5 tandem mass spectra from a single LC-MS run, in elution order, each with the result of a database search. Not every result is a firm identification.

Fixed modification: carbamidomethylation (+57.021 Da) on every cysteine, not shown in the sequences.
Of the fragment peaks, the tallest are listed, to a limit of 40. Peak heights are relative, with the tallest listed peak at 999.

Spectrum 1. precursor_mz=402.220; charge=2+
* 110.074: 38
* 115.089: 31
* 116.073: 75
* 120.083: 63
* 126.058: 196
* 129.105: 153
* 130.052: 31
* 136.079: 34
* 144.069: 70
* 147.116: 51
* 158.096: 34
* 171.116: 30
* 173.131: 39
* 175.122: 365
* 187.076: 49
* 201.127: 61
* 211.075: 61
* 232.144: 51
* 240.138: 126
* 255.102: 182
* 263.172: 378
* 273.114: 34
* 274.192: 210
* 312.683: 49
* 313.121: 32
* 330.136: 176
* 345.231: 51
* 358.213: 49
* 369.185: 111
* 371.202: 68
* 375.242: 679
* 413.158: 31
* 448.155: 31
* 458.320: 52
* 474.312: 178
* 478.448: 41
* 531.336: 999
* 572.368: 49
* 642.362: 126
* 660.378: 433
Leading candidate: [Acetyl]-TEGVTVR, probability 0.99
Elemental formula: C33H58N10O13 | Share of listed intensity explained: 68% | Protein match: Glycine amidinotransferase, mitochondrial (GATM, P50440)
Explained peaks: 175.122: y1 | 274.192: y2 | 375.242: y3 | 474.312: y4 | 531.336: y5 | 660.378: y6 | 144.069: b1 | 273.114: b2 | 330.136: b3 | 158.096: y1-NH3 | 358.213: y3-NH3 | 642.362: y6-H2O | 255.102: b2-H2O | 116.073: a1 | 173.131: internal-VT-CO | 187.076: internal-EG | 201.127: internal-VT

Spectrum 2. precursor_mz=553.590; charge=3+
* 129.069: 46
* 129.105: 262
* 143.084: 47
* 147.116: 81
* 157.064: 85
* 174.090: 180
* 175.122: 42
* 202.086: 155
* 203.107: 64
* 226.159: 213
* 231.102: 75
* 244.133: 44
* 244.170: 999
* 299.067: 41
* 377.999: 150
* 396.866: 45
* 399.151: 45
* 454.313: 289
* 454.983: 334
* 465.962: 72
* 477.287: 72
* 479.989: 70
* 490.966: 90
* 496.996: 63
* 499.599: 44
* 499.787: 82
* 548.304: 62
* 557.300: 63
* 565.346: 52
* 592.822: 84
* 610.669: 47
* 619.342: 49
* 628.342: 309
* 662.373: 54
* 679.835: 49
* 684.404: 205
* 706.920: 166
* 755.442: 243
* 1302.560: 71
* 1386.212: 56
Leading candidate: [Acetyl]-NSCAADDKATEPLPK, probability 0.90
Elemental formula: C68H111N19O27S | Share of listed intensity explained: 64% | Protein match: Glycine amidinotransferase, mitochondrial (GATM, P50440)
Explained peaks: 147.116: y1 | 244.170: y2 | 454.313: y4 | 684.404: y6 | 755.442: y7 | 499.787: y9++ | 557.300: y10++ | 592.822: y11++ | 628.342: y12++ | 157.064: b1 | 1302.560: b12 | 129.105: y1-H2O | 226.159: y2-H2O | 565.346: y5-H2O | 129.069: a1 | 143.084: internal-AA | 203.107: internal-TE-CO | 231.102: internal-TE | 244.133: internal-DK

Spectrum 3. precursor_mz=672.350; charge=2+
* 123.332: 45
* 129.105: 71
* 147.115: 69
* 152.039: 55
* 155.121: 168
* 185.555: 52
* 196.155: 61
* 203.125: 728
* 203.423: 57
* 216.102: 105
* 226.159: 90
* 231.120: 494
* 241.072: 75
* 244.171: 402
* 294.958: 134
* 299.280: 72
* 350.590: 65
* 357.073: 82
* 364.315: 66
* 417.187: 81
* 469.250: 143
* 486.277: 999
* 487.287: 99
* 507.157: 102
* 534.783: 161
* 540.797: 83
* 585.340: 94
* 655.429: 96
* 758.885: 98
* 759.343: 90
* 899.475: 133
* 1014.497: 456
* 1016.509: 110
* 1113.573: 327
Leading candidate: VMVDANEVPIQ[Deamidated]K, probability 0.55; or VMVDAN[Deamidated]EVPIQK, probability 0.35
Protein match: Glycine amidinotransferase, mitochondrial (GATM, P50440)
Explained peaks for the first candidate: 147.115: y1 | 899.475: y8 | 1014.497: y9 | 1113.573: y10 | 231.120: b2 | 759.343: b7 | 203.125: a2

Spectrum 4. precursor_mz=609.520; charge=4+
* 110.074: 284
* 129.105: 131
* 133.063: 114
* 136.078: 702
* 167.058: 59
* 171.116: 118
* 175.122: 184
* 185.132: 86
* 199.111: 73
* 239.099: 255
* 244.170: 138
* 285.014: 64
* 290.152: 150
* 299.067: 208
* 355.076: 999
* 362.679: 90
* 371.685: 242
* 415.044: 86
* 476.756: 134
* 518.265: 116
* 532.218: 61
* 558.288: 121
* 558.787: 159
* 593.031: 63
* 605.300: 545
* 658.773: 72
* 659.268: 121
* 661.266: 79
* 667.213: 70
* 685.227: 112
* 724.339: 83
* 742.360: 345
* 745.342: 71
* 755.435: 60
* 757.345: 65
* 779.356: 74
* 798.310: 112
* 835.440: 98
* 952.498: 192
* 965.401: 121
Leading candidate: [Acetyl]-PTMADELYNQDYPIHSVEDR, probability 0.90
Elemental formula: C105H155N27O38S | Share of listed intensity explained: 48% | Protein match: Glycine amidinotransferase, mitochondrial (GATM, P50440)
Explained peaks: 175.122: y1 | 290.152: y2 | 518.265: y4 | 605.300: y5 | 742.360: y6 | 371.685: y6++ | 952.498: y8 | 476.756: y8++ | 558.288: y9++ | 362.679: y6-H2O++ | 110.074: imm H | 136.078: imm Y | 558.787: y9++ M+1

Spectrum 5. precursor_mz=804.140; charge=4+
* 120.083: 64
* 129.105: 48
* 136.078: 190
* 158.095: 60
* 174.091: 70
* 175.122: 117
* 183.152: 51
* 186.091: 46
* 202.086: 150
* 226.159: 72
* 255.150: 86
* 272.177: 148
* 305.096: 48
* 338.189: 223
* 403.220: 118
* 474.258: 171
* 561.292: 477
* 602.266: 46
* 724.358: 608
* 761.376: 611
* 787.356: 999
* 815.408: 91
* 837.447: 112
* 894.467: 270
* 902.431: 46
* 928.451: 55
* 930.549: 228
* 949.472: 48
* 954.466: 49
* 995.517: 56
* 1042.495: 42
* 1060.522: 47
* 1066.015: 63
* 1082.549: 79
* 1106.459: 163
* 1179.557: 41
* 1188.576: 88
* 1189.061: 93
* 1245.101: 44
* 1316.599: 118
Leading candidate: [Carbamyl]-RPDPIDWSLKYKTPDFESTGLYSAMPR, probability 0.90
Elemental formula: C145H217N37O44S | Share of listed intensity explained: 42% | Protein match: Glycine amidinotransferase, mitochondrial (GATM, P50440)
Explained peaks: 175.122: y1 | 272.177: y2 | 403.220: y3 | 474.258: y4 | 561.292: y5 | 724.358: y6 | 837.447: y7 | 894.467: y8 | 995.517: y9 | 1082.549: y10 | 158.095: y1-NH3 | 255.150: y2-NH3 | 120.083: imm F | 136.078: imm Y

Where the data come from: The biological material was derived from Homo sapiens. Digestion protease: trypsin. How were the ions fragmented? By HCD.